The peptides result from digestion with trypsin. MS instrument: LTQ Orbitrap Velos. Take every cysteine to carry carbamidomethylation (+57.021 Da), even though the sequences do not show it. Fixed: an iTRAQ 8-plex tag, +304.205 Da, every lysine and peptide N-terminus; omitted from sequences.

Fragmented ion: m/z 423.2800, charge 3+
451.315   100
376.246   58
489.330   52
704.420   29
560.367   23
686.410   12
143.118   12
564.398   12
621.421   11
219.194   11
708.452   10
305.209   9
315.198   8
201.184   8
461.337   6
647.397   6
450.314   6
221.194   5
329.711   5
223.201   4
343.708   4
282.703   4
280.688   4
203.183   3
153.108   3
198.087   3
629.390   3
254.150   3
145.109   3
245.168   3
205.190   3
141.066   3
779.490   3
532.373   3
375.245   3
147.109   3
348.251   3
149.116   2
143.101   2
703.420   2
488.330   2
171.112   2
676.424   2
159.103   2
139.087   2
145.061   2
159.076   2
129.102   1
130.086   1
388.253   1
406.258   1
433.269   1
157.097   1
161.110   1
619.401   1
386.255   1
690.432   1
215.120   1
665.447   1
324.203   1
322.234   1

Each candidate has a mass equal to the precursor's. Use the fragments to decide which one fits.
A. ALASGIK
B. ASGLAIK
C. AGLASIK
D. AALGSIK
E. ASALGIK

Answer: A, ALASGIK. Matches (b and y ions) = 11 for A, 5 for B, 6 for C, 7 for D and 7 for E.

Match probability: 0.99
Peak labels:
m/z 451.32: y1
m/z 564.40: y2
m/z 282.70: y2 2+
m/z 621.42: y3
m/z 708.45: y4
m/z 779.49: y5
m/z 376.25: b1
m/z 489.33: b2
m/z 560.37: b3
m/z 647.40: b4
m/z 704.42: b5
m/z 629.39: b4-H2O
m/z 686.41: b5-H2O
m/z 348.25: a1
m/z 461.34: a2
m/z 532.37: a3
m/z 619.40: a4
m/z 676.42: a5
m/z 141.07: int AS-H2O
m/z 143.12: int GI-CO
m/z 145.06: int SG
m/z 159.08: int AS
m/z 171.11: int GI
m/z 305.21: whole tag